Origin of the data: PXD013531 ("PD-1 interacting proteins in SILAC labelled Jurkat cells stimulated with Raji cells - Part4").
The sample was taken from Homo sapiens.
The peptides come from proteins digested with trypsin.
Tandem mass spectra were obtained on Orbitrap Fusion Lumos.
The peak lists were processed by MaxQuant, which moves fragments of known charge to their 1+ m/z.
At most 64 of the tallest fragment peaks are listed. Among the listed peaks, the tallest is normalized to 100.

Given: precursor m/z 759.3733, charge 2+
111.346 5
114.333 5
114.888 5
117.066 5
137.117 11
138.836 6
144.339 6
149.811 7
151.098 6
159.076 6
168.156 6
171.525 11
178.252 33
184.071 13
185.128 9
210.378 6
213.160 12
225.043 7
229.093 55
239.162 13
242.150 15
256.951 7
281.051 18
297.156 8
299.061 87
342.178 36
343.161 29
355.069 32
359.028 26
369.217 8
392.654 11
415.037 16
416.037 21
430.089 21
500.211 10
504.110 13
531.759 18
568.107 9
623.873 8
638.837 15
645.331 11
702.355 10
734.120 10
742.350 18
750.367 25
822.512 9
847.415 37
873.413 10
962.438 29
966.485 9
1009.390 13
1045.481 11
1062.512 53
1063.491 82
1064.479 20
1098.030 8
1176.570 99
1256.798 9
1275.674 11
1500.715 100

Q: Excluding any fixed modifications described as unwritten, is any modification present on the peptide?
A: Yes, the peptide bears a heavy SILAC label on R12.

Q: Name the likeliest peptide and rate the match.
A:
1. NNILTDHFQYSR[Label:13C(6)15N(4)], confident, 99%

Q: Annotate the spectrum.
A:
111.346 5 unassigned
114.333 5 unassigned
114.888 5 unassigned
117.066 5 unassigned
137.117 11 unassigned
138.836 6 unassigned
144.339 6 unassigned
149.811 7 unassigned
151.098 6 unassigned
159.076 6 unassigned
168.156 6 unassigned
171.525 11 unassigned
178.252 33 unassigned
184.071 13 unassigned
185.128 9 y1
210.378 6 unassigned
213.160 12 unassigned
225.043 7 unassigned
229.093 55 b2
239.162 13 unassigned
242.150 15 unassigned
256.951 7 unassigned
281.051 18 unassigned
297.156 8 unassigned
299.061 87 unassigned
342.178 36 b3
343.161 29 unassigned
355.069 32 unassigned
359.028 26 unassigned
369.217 8 unassigned
392.654 11 unassigned
415.037 16 unassigned
416.037 21 unassigned
430.089 21 unassigned
500.211 10 unassigned
504.110 13 unassigned
531.759 18 unassigned
568.107 9 unassigned
623.873 8 unassigned
638.837 15 unassigned
645.331 11 y10 2+
702.355 10 y11 2+
734.120 10 unassigned
742.350 18 unassigned
750.367 25 precursor-H2O 2+
822.512 9 unassigned
847.415 37 y6
873.413 10 unassigned
962.438 29 y7
966.485 9 unassigned
1009.390 13 unassigned
1045.481 11 y8-H2O
1062.512 53 unassigned
1063.491 82 y8
1064.479 20 unassigned
1098.030 8 unassigned
1176.570 99 y9
1256.798 9 unassigned
1275.674 11 unassigned
1500.715 100 unassigned

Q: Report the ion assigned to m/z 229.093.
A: The ion b2 gives the peak at m/z 229.093; it corresponds to the first 2 residues (NN), charge 1+.